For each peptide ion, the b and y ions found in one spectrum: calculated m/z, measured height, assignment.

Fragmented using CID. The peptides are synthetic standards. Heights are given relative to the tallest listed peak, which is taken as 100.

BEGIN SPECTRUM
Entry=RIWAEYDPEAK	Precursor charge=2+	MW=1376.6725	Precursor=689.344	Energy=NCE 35
# mz,I,assignment
218.1499,7.0,y2
270.1924,0.3,b2
280.1397,0.1,y5 2+
328.6794,0.1,b5 2+
347.1925,0.6,y3
361.6714,0.1,y6 2+
410.2110,0.1,b6 2+
426.1927,3.4,y7 2+
444.2453,53.7,y4
456.2718,0.4,b3
461.7113,0.1,y8 2+
467.7245,0.1,b7 2+
516.2509,0.7,b8 2+
527.3089,0.9,b4
559.2722,0.7,y5
580.7722,0.3,b9 2+
611.2930,0.1,y10 2+
616.2908,0.8,b10 2+
656.3515,4.1,b5
722.3356,1.7,y6
819.4148,2.5,b6
851.3781,0.3,y7
922.4153,0.5,y8
934.4418,100.0,b7
1031.4945,0.4,b8
1108.4945,0.4,y9
1160.5371,12.8,b9
1221.5786,0.8,y10
1231.5742,5.4,b10
END SPECTRUM

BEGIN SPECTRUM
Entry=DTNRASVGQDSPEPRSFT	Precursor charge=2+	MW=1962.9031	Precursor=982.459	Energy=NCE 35
# mz,I,assignment
331.1248,0.1,b3
354.1660,0.1,y3
465.2254,0.1,b9 2+
487.2259,2.2,b4
510.2671,0.5,y4
518.2407,0.1,y9 2+
558.2631,1.0,b5
566.2549,0.2,b11 2+
582.2700,0.1,y10 2+
607.3198,53.9,y5
645.2951,1.1,b6
660.3149,0.1,y12 2+
679.3026,0.2,b13 2+
736.3624,1.7,y6
739.3495,0.1,y14 2+
744.3635,2.0,b7
801.3849,2.7,b8
805.8795,4.6,b15 2+
817.4001,1.8,y15 2+
833.4152,5.9,y7
849.3955,1.7,b16 2+
874.4215,2.4,y16 2+
920.4472,92.6,y8
922.9297,10.6,b17 2+
924.9454,76.2,y17 2+
929.4435,16.9,b9
1035.4741,1.9,y9
1044.4705,100.0,b10
1131.5026,4.0,b11
1163.5327,0.6,y10
1220.5542,5.7,y11
1228.5553,0.6,b12
1319.6227,1.9,y12
1357.5979,37.0,b13
1406.6547,2.4,y13
1454.6506,0.2,b14
1477.6918,3.3,y14
1633.7928,0.1,y15
END SPECTRUM

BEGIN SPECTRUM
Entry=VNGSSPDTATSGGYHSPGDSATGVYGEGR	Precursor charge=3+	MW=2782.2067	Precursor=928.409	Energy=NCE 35
# mz,I,assignment
271.1401,2.8,b3
291.1375,0.1,y5 2+
358.1721,5.3,b4
361.1830,2.2,y3
418.2045,13.5,y4
445.2041,8.5,b5
455.2249,0.4,y9 2+
498.7409,0.7,y10 2+
542.2569,0.8,b6
556.2543,0.6,y11 2+
581.2678,36.2,y5
633.2914,17.4,y13 2+
657.2839,8.2,b7
676.8075,19.9,y14 2+
680.3362,9.1,y6
716.3104,6.0,b15 2+
737.3577,41.2,y7
745.3369,17.3,y15 2+
758.3315,3.4,b8
759.8264,15.9,b16 2+
826.8686,13.3,y16 2+
829.3687,7.1,b9
836.8635,6.0,b18 2+
838.4053,52.0,y8
855.3793,19.6,y17 2+
883.8901,100.0,y18 2+
894.3770,41.9,b19 2+
909.4424,19.4,y9
937.8930,1.8,b20 2+
973.4116,11.1,b21 2+
996.4745,80.4,y10
1017.4484,4.6,b11
1052.4462,1.7,b23 2+
1074.4698,14.5,b12
1111.5015,5.4,y11
1131.4912,4.4,b13
1168.5229,3.7,y12
1183.5120,9.1,b25 2+
1212.0227,1.7,b26 2+
1265.5757,58.2,y13
1294.5546,2.3,b14
1352.6077,23.8,y14
1431.6135,5.6,b15
1489.6666,5.7,y15
1518.6455,5.2,b16
1672.7197,0.4,b18
1853.8049,0.4,y19
1954.8525,0.4,y20
END SPECTRUM

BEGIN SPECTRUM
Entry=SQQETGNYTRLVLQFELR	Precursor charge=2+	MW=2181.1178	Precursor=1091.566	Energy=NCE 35
# mz,I,assignment
344.1565,1.8,b3
417.2456,3.5,y3
473.1991,2.9,b4
564.3140,9.8,y4
574.2467,2.6,b5
583.2653,2.1,b10 2+
587.3588,1.8,y9 2+
631.2682,5.9,b6
637.8826,1.9,y10 2+
639.8073,0.6,b11 2+
689.3415,0.9,b12 2+
692.3726,12.2,y5
719.4142,5.8,y11 2+
745.3111,4.3,b7
745.8835,4.3,b13 2+
776.4357,6.5,y12 2+
805.4567,51.4,y6
809.9128,3.6,b14 2+
855.4703,100.0,y14 2+
883.4470,2.0,b15 2+
904.5251,29.8,y7
908.3745,4.3,b8
919.9916,5.0,y15 2+
947.9683,3.0,b16 2+
984.0209,13.1,y16 2+
1004.5104,4.1,b17 2+
1009.4221,3.0,b9
1017.6091,35.8,y8
1165.5232,14.3,b10
1173.7102,3.9,y9
1274.7579,4.5,y10
1278.6073,11.5,b11
1377.6757,31.6,b12
1437.8213,3.3,y11
1490.7598,31.1,b13
1551.8641,2.8,y12
1608.8856,2.5,y13
1618.8184,27.0,b14
1709.9333,0.6,y14
1765.8867,8.4,b15
1838.9760,0.2,y15
1894.9293,77.2,b16
END SPECTRUM

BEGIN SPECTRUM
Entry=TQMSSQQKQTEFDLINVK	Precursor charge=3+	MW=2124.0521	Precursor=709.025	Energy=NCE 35
# mz,I,assignment
230.1135,9.6,b2
237.1577,0.2,y4 2+
246.1812,0.8,y2
351.2133,0.2,y6 2+
360.2242,4.4,y3
361.1540,4.6,b3
424.7475,0.6,y7 2+
448.1860,1.4,b4
460.2187,0.8,b8 2+
473.3082,6.3,y4
489.2687,1.1,y8 2+
524.2480,3.5,b9 2+
535.2181,1.1,b5
539.7926,1.2,y9 2+
574.7719,3.8,b10 2+
586.3923,6.9,y5
603.8219,3.8,y10 2+
639.2932,10.8,b11 2+
663.2767,1.9,b6
667.8694,5.4,y11 2+
701.4192,12.4,y6
712.8274,0.2,b12 2+
731.8986,1.6,y12 2+
770.3408,5.1,b13 2+
791.3352,2.2,b7
795.9279,1.2,y13 2+
826.8829,5.1,b14 2+
839.4440,9.5,y14 2+
848.4876,23.9,y7
882.9600,33.3,y15 2+
883.4249,33.3,b15 2+
919.4302,2.9,b8
940.4464,11.2,b16 2+
948.4802,100.0,y16 2+
977.5302,10.7,y8
989.9806,1.4,b17 2+
1012.5095,1.0,y17 2+
1047.4888,1.4,b9
1078.5779,7.7,y9
1148.5365,0.8,b10
1206.6365,1.4,y10
1277.5791,0.4,b11
1424.6475,0.4,b12
1539.6744,0.1,b13
END SPECTRUM

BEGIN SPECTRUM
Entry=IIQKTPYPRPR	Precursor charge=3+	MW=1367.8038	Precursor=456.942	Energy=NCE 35
# mz,I,assignment
175.1190,0.3,y1
227.1754,5.8,b2
242.1681,1.1,b4 2+
263.1664,0.5,y4 2+
272.1717,0.3,y2
292.6920,0.1,b5 2+
341.2183,0.5,b6 2+
344.6981,0.2,y5 2+
355.2340,3.5,b3
393.2245,5.0,y6 2+
428.2728,0.6,y3
443.7483,17.3,y7 2+
471.2764,0.1,b8 2+
483.3289,0.8,b4
507.7958,17.7,y8 2+
525.3256,1.2,y4
549.3269,0.7,b9 2+
571.8251,100.0,y9 2+
584.3766,0.8,b5
597.8533,0.6,b10 2+
628.3671,11.0,y10 2+
681.4294,0.1,b6
785.4417,1.0,y6
844.4927,0.1,b7
886.4894,0.2,y7
END SPECTRUM

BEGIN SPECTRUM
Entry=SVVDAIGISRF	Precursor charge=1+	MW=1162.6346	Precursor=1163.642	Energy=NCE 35
# mz,I,assignment
322.1874,0.1,y2
401.2031,0.3,b4
409.2194,0.8,y3
472.2402,1.2,b5
522.3035,1.2,y4
579.3250,2.8,y5
585.3243,0.6,b6
642.3457,1.7,b7
692.4090,2.1,y6
755.4298,1.0,b8
763.4461,100.0,y7
842.4618,0.5,b9
878.4730,2.5,y8
977.5414,0.6,y9
998.5629,13.3,b10
1076.6099,0.5,y10
END SPECTRUM

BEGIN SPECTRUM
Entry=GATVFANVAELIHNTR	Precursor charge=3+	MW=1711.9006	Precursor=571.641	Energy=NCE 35
# mz,I,assignment
175.1190,0.3,y1
230.1135,1.2,b3
264.1379,0.6,y4 2+
276.1666,0.4,y2
320.6799,0.4,y5 2+
329.1819,2.6,b4
377.2219,0.5,y6 2+
390.2096,0.8,y3
441.7432,2.6,y7 2+
476.2504,2.6,b5
477.2618,2.2,y8 2+
526.7960,1.8,y9 2+
527.2685,3.7,y4
547.2875,3.0,b6
583.8174,5.8,y10 2+
619.3360,11.9,y11 2+
640.3525,1.0,y5
661.3304,0.9,b7
662.3564,0.4,b13 2+
692.8702,100.0,y12 2+
742.4044,14.7,y13 2+
753.4366,0.7,y6
760.3988,0.4,b8
769.9017,0.5,b15 2+
792.9283,8.8,y14 2+
828.4468,2.0,y15 2+
831.4359,0.8,b9
882.4792,0.2,y7
953.5163,0.2,y8
960.4785,0.1,b10
1073.5626,0.2,b11
1166.6277,0.1,y10
END SPECTRUM

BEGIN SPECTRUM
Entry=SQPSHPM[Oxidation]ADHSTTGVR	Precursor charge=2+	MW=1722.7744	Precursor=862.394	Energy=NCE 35
# mz,I,assignment
274.1874,7.2,y2
313.1506,1.7,b3
484.2005,4.7,b9 2+
537.2416,11.9,b5
662.8068,1.6,y12 2+
697.2937,4.3,b13 2+
706.3228,2.7,y13 2+
754.8492,100.0,y14 2+
757.3951,38.4,y7
781.3298,4.2,b7
852.3669,3.0,b8
943.4592,2.6,y9
967.3938,15.6,b9
1187.5474,58.0,y11
1324.6062,4.4,y12
1411.6383,6.1,y13
END SPECTRUM

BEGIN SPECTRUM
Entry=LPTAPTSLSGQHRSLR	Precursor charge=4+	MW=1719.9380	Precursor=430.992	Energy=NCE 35
# mz,I,assignment
175.1190,2.0,y1
188.1212,0.3,y3 2+
211.1441,8.6,b2
223.4699,0.4,y5 3+
266.1561,0.5,y6 3+
266.1717,0.5,y4 2+
285.1632,1.3,y7 3+
288.2030,1.0,y2
312.1918,4.3,b3
314.1739,15.0,y8 3+
334.7012,5.8,y5 2+
351.8686,15.6,y9 3+
375.2350,6.1,y3
380.8793,8.4,y10 3+
383.2289,5.7,b4
398.7305,23.3,y6 2+
414.5618,6.6,y11 3+
427.2412,2.9,y7 2+
446.9128,19.4,y12 3+
449.5774,0.8,b13 3+
470.7572,100.0,y8 2+
478.5880,1.1,b14 3+
504.2744,13.8,y14 3+
527.2993,18.3,y9 2+
531.3362,2.8,y4
536.6252,3.8,y15 3+
570.8152,17.8,y10 2+
581.3293,8.9,b6
595.8118,0.6,b12 2+
621.3391,2.0,y11 2+
668.3614,14.9,b7
668.3951,14.9,y5
669.8655,6.7,y12 2+
705.3840,0.3,y13 2+
755.9079,0.3,y14 2+
781.4454,2.1,b8
868.4775,0.6,b9
END SPECTRUM